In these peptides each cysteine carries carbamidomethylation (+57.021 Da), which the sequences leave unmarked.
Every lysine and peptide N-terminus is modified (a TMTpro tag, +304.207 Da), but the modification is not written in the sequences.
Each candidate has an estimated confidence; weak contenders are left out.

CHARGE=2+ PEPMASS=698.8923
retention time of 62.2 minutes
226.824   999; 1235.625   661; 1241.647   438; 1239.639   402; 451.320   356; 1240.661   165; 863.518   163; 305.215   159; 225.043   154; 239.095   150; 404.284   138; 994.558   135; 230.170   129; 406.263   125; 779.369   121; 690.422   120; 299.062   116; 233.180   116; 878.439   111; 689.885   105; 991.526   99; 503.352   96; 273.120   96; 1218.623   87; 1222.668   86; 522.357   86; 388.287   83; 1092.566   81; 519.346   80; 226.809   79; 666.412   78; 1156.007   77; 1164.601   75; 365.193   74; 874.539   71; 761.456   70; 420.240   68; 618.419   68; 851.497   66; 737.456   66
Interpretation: TLVSSAMIDR (confidence 99%)
Elemental formula: C53[13C]7H106N14[15N]2O19S | Matched intensity: 21% | Backbone bonds with an ion: 6 of 9 | Neutral mass: 1395.770 Da | Stretches of unproven order: S4-A6, I8-D9
Peak labels: y7+ (779.369); y8+ +V (878.439); y9+ +L (991.526); b1+ +T (406.263); b2+ +L (519.346); b3+ +V (618.419); b6+ +SSA (863.518); b7+ +M (994.558); b9+ +ID (1222.668); y2-NH3+ (273.120); precursor-H2O++ (689.885); cleaved tag (305.215)

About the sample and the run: Digestion was done with trypsin. Recorded on Orbitrap Fusion Lumos.